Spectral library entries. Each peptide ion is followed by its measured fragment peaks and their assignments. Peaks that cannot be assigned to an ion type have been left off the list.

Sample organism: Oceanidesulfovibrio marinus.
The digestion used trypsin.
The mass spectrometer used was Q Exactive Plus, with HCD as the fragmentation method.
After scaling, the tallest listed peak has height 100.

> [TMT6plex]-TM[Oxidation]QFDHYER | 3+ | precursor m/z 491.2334
101.071 11 immonium Q
110.071 56 immonium H
112.087 5 immonium R-NH3
120.081 52 immonium F
136.075 6 immonium Y
175.119 36 y1
230.170 21 intact tag
302.645 40 y4++
303.222 6 a1
304.160 13 y2
331.217 11 b1
360.158 7 y5++
414.254 16 b2-CH4SO
433.692 9 y6++
467.224 46 y3
469.900 100 precursor-CH4SO+++
478.254 17 b2
485.560 6 precursor-NH3+++
542.313 20 b3-CH4SO
604.283 38 y4
606.313 14 b3
719.310 27 y5
804.409 18 b5-CH4SO
866.376 8 y6
868.404 8 b5
Est. probability: 99%

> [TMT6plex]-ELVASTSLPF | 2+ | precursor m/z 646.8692
102.055 7 immonium E
120.081 26 immonium F
230.170 83 intact tag
263.139 100 y2
472.295 6 b2
571.364 10 b3
642.402 13 b4
729.430 6 b5
812.470 5 b6-H2O
899.502 18 b7-H2O
917.514 11 b7
1012.589 10 b8-H2O
Est. probability: 98%